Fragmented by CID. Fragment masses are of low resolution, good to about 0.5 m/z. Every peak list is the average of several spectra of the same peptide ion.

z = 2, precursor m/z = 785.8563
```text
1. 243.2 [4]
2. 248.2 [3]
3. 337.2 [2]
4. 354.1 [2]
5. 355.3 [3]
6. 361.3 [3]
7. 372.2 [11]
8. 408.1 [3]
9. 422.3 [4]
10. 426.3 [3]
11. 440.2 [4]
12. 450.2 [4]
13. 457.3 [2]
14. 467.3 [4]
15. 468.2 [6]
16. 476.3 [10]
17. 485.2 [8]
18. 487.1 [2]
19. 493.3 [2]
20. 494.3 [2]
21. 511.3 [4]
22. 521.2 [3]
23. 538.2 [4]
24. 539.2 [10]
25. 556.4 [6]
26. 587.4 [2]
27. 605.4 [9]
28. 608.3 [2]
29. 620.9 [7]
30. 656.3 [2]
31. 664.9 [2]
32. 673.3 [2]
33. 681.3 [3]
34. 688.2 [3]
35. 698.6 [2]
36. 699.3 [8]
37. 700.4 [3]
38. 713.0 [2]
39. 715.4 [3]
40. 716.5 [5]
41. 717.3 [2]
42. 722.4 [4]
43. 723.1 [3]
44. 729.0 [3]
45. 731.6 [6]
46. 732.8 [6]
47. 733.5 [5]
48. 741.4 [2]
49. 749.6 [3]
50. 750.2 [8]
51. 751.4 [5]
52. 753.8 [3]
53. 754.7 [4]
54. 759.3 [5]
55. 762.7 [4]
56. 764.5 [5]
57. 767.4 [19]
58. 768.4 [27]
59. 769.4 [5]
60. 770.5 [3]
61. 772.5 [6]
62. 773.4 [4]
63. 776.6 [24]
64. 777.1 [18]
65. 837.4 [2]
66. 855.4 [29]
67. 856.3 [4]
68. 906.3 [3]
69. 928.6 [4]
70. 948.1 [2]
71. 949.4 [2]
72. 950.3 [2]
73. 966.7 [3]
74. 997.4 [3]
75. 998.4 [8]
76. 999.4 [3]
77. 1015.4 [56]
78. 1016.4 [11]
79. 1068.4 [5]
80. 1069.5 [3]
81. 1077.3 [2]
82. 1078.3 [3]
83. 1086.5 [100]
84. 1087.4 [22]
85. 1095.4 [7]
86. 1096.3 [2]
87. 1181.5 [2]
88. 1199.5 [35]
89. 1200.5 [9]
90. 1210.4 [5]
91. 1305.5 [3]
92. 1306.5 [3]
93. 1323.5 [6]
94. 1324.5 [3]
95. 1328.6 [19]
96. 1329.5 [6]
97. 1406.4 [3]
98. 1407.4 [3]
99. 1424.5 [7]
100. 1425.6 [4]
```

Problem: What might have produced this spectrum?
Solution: NGAEIAC(cam)SYEDLTK - 0.99

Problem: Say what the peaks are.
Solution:
- 243.2: b3
- 248.2: y2
- 354.1: b4-H2O
- 361.3: y3
- 372.2: b4
- 457.3: a5
- 467.3: b5-H2O
- 468.2: b5-NH3
- 476.3: y4
- 485.2: b5
- 538.2: b6-H2O
- 539.2: b6-NH3
- 556.4: b6
- 605.4: y5
- 699.3: b7-NH3
- 768.4: y6
- 769.4: y6 isotope
- 776.6: parent-H2O++
- 837.4: y7-H2O
- 855.4: y7
- 856.3: y7 isotope
- 949.4: b9-NH3
- 997.4: y8-H2O
- 998.4: y8-NH3
- 999.4: y8-NH3 isotope
- 1015.4: y8
- 1016.4: y8 isotope
- 1068.4: y9-H2O
- 1086.5: y9
- 1087.4: y9 isotope
- 1095.4: b10
- 1096.3: b10 isotope
- 1181.5: y10-H2O
- 1199.5: y10
- 1200.5: y10 isotope
- 1210.4: b11
- 1305.5: b12-H2O
- 1306.5: b12-NH3
- 1323.5: b12
- 1324.5: b12 isotope
- 1328.6: y11
- 1329.5: y11 isotope
- 1424.5: b13
- 1425.6: b13 isotope